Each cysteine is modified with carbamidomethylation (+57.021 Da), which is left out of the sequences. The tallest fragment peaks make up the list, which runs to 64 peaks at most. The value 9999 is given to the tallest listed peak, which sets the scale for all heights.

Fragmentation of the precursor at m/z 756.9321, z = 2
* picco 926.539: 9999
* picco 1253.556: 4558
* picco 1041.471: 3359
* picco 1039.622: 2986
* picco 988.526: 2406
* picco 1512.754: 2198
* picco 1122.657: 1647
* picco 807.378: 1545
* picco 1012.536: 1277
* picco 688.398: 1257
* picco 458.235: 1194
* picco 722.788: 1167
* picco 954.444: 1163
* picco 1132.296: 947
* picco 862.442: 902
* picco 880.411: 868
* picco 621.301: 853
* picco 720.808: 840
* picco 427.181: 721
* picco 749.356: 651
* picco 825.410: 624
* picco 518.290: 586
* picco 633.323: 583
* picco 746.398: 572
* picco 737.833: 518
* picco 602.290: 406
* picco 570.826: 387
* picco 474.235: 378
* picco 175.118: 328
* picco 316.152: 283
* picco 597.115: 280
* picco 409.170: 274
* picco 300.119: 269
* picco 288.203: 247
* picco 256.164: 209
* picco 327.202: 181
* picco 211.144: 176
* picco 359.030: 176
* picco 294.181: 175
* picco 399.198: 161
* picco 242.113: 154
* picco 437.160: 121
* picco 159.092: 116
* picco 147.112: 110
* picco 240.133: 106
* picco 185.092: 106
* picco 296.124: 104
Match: AALAM(+15.99)LPQQSVVLR (probable)
PTMs: oxidation on M5 | Calculated mass: 1511.8494 Da | Share of listed intensity explained: 33% | Bond coverage: 6 of 13 | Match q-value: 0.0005 | Organism: Chlamydomonas reinhardtii | Neutral mass: 1511.850 Da
Fragment matches: 926.539: y8, 1039.622: y9, 1122.657: y10-64, 474.235: b5, 175.118: y1, 288.203: y2, 256.164: b3, 327.202: b4

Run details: Taxonomy: Chlamydomonas reinhardtii. Recorded for this sample: material: cells, membrane-enriched pellet; treatment: UV-B; time: 16 h; medium: High Salt Medium. Proteolysis: trypsin. For these measurements the instrument was Q Exactive HF.